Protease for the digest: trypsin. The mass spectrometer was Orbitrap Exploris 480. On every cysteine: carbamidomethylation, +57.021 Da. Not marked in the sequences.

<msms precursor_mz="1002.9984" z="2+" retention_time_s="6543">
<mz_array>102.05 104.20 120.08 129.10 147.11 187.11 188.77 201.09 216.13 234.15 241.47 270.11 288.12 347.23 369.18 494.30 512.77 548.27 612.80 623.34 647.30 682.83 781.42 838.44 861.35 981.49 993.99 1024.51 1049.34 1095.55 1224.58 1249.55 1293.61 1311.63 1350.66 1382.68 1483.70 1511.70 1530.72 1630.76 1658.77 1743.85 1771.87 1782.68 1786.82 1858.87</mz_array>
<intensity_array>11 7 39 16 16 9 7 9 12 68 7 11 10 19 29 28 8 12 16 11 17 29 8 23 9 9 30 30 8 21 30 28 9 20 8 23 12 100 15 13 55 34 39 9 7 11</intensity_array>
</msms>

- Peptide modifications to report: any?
  Yes, list cyclisation to pyroglutamate on the N-terminus.

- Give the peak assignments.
  y1 147.11 | y2 234.15 | y3 347.23 | y4 494.30 | y5 623.34 | y7 781.42 | y9 981.49 | b3 270.11 | b4 369.18 | b8 838.44 | b10 1024.51 | b10++ 512.77 | b11 1095.55 | b11++ 548.27 | b12 1224.58 | b12++ 612.80 | b13 1311.63 | b14 1382.68 | b15 1511.70 | b16 1658.77 | b17 1771.87 | b18 1858.87 | y1-H2O 129.10 | y2-H2O 216.13 | b13-H2O 1293.61 | b13-H2O++ 647.30 | b14-H2O++ 682.83 | a15 1483.70 | precursor-H2O++ 993.99 | internal SV 187.11 | internal AE 201.09 | internal AES 288.12 | imm. E 102.05 | imm. F 120.08

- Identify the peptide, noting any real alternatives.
  - (-17.03)-QASVIRAEGEAESAEFISK, probability 0.99

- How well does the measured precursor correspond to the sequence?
  The calculated m/z equals 1002.9973; accordingly, the error equals +1.1 ppm.

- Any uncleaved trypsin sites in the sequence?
  1 left uncut: after R6.

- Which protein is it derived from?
  Prohibitin-1 (PHB1, P40961), residues 210 to 228.

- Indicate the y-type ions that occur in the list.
  y1, y2, y3, y4, y5, y7 and y9.